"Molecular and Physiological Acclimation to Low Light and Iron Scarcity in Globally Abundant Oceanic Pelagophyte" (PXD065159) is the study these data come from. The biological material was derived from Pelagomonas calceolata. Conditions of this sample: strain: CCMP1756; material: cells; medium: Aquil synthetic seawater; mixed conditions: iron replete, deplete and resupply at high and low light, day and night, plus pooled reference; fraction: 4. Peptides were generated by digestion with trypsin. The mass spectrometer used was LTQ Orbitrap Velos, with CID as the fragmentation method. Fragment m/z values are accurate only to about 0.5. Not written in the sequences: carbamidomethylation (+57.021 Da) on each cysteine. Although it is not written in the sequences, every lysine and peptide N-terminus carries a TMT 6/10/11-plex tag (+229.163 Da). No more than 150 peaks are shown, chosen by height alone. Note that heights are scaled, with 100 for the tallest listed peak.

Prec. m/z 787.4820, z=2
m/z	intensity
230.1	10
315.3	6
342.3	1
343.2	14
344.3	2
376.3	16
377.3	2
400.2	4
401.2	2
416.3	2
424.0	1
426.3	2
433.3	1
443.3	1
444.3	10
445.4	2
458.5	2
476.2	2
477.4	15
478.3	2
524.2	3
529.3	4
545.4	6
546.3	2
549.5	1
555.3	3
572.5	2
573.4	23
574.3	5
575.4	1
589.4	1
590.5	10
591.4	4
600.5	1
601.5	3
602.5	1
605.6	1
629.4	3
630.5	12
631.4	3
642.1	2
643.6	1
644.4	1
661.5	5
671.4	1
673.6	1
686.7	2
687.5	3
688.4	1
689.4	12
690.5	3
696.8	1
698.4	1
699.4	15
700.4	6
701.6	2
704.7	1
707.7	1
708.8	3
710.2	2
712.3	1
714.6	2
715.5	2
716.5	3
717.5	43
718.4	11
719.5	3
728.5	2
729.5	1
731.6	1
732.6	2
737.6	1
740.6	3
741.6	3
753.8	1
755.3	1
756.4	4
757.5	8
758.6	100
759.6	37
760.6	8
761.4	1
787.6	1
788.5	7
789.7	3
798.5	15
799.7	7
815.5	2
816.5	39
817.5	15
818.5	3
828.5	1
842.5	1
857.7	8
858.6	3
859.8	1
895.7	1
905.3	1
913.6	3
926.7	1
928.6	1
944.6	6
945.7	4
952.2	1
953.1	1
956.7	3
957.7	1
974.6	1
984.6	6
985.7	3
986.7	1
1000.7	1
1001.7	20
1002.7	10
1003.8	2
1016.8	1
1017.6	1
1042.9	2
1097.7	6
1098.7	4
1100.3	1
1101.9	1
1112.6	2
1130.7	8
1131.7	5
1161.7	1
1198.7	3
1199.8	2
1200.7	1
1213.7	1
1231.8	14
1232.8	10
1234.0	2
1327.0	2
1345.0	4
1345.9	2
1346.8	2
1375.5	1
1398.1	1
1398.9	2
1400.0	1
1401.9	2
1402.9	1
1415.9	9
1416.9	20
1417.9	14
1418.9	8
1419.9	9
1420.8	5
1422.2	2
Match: LTEGSVPALTK (0.99)
PTMs: only the fixed ones; Chemical formula: C65[13C]8H126N14[15N]2O21; Error: +0.1 ppm; Bonds covered: 10 of 10; Species: Pelagomonas calceolata; Stretches of unproven order: none
Fragment assignments: 315.3 -> a1; 343.2 -> b1; 376.3 -> y1; 377.3 -> y1 isotope; 444.3 -> b2; 445.4 -> b2 isotope; 477.4 -> y2; 478.3 -> y2 isotope; 545.4 -> a3; 555.3 -> b3-H2O; 573.4 -> b3; 574.3 -> b3 isotope; 590.5 -> y3; 591.4 -> y3 isotope; 630.5 -> b4; 631.4 -> b4 isotope; 661.5 -> y4; 689.4 -> a5; 699.4 -> b5-H2O; 700.4 -> b5-H2O isotope; 717.5 -> b5; 718.4 -> b5 isotope; 740.6 -> y5-H2O; 758.6 -> y5; 759.6 -> y5 isotope; 798.5 -> b6-H2O; 799.7 -> b6-H2O isotope; 816.5 -> b6; 817.5 -> b6 isotope; 857.7 -> y6; 858.6 -> y6 isotope; 913.6 -> b7; 944.6 -> y7; 945.7 -> y7 isotope; 1001.7 -> y8; 1002.7 -> y8 isotope; 1097.7 -> b9; 1098.7 -> b9 isotope; 1130.7 -> y9; 1131.7 -> y9 isotope; 1198.7 -> b10; 1199.8 -> b10 isotope; 1231.8 -> y10; 1232.8 -> y10 isotope